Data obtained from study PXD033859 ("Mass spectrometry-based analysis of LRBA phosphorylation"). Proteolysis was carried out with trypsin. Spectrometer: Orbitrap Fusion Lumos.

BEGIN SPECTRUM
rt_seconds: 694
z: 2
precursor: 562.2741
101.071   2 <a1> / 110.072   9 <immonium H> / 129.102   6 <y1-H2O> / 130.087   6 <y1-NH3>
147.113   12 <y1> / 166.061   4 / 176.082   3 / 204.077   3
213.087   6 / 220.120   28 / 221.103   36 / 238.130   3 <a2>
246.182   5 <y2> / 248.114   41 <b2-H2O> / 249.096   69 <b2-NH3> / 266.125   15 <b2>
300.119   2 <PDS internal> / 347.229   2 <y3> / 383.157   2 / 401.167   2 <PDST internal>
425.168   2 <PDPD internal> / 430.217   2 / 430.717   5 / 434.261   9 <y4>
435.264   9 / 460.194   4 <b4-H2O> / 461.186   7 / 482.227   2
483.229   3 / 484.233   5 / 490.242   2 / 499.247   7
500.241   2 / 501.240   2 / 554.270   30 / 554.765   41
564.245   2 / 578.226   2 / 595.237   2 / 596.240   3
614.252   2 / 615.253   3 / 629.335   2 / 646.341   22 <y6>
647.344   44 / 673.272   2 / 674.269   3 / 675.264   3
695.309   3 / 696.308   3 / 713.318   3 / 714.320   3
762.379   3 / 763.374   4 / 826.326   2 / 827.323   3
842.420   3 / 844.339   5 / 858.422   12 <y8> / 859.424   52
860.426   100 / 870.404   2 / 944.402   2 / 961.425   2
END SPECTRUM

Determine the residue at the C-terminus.
Lysine (K)

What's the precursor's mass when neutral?
1122.534 Da = 2 × (m/z − 1.00728).

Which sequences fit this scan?
  QHPDPDSTVK: 99%

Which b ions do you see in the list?
b2.

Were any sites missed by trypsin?
Missed cleavages: none.